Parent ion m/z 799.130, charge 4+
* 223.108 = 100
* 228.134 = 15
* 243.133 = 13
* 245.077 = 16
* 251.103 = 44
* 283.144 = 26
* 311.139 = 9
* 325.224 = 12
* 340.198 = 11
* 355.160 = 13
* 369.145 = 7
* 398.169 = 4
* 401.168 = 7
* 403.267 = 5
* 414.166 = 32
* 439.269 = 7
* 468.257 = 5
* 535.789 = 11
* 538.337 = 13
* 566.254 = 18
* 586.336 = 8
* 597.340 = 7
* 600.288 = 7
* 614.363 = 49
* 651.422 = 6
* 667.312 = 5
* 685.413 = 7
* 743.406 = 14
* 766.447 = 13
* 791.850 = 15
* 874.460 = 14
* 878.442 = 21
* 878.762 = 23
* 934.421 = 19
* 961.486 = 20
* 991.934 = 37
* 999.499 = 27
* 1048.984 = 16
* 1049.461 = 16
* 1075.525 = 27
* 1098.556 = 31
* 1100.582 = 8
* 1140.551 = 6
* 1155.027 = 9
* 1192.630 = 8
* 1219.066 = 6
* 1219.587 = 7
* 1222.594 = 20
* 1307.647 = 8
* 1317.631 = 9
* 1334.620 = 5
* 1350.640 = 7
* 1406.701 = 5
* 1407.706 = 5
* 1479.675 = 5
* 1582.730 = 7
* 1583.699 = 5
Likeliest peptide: SYYFPVKNVIDGDLCEQFNSMEPNKQK, near certain
Theoretical neutral mass: 3192.4896 Da | Backbone bonds with an ion: 19 of 26 | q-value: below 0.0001 | Source protein: Splicing factor 3B subunit 3 (Sf3b3, Q921M3) | Residues: 1165-1191 | Organism: Mus musculus | Measured neutral mass: 3192.491 Da
Ion assignments: 223.108 (a2+); 614.363 (y5+); 251.103 (b2+); 991.934 (y17++); 414.166 (b3+); 1098.556 (b9+); 999.499 (b8+); 1075.525 (y9+); 283.144 (int YF-CO); 878.442 (y23+++); 1222.594 (y10+); 961.486 (y8+); 934.421 (y16++); 791.850 (y13++); 743.406 (y6+); 874.460 (y7+); 538.337 (int PVKNV); 325.224 (int PVK); 340.198 (int PNK); 311.139 (int YF); 1155.027 (y20++); 597.340 (y5-NH3+); 1582.730 (y13+); 439.269 (int PVKN); 1350.640 (y11+); 401.168 (int IDGD); 651.422 (int PVKNVI); 1219.066 (y21++); 667.312 (y11-NH3++); 468.257 (int PNKQ); 1479.675 (y12+); 403.267 (y3+)

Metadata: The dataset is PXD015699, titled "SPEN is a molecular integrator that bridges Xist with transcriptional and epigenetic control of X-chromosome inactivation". Sample organism: Mus musculus. Experimental condition: material: nuclear extract; extract: GFP-trap immunoprecipitate. The enzyme used for digestion was trypsin. Instrument = Q Exactive HF-X; fragmentation = HCD.